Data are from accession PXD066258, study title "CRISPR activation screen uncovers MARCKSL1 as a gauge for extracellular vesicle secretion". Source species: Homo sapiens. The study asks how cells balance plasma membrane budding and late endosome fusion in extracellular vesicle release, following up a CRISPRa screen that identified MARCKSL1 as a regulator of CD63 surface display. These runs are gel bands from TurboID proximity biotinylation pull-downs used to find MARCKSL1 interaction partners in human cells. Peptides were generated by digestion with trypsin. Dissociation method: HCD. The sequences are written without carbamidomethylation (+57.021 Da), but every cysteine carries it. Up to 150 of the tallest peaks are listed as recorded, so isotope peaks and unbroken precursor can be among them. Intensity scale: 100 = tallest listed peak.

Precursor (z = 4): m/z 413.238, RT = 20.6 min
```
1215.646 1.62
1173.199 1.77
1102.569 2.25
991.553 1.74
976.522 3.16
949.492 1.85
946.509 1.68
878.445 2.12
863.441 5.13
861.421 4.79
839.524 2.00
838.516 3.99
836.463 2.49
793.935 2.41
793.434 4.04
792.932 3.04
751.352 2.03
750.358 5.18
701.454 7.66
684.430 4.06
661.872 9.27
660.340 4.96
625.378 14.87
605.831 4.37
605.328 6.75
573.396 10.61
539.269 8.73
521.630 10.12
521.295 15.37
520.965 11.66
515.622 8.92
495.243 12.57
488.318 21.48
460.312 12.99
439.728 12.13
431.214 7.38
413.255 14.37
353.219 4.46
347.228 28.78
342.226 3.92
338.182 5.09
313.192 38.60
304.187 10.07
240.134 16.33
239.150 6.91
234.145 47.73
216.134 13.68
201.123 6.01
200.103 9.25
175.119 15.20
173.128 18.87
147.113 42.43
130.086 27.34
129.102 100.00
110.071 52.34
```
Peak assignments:
y1+ +K: 147.113
y2+ +S: 234.145
y3+ +L: 347.228
y4+ +I: 460.312
y5+ +L: 573.396
y6+ +Q: 701.454
y7+ +H: 838.516
y10++ +NEQ: 605.328
y11++ +L: 661.872
b2+ +AQ: 200.103
b9++: 539.269
y1-H2O+: 129.102
y1-NH3+: 130.086
y2-H2O+: 216.134
y6-NH3+: 684.430
y6-H2O++: 342.226
int(LS-CO): 173.128
int(LS): 201.123
Imm-H: 110.071
y10++ isotope: 605.831
y7+ isotope: 839.524
Rank 1: AQKLNEQHQLILSK, probability 0.99
Modifications: none
Theoretical neutral mass: 1648.9261 Da
Backbone bonds with an ion: 10 of 13
Protein: Stromal membrane-associated protein 1 (SMAP1, Q8IYB5)
Neutral mass: 1648.923 Da
Order taken from the database: A1-Q2, N5-Q7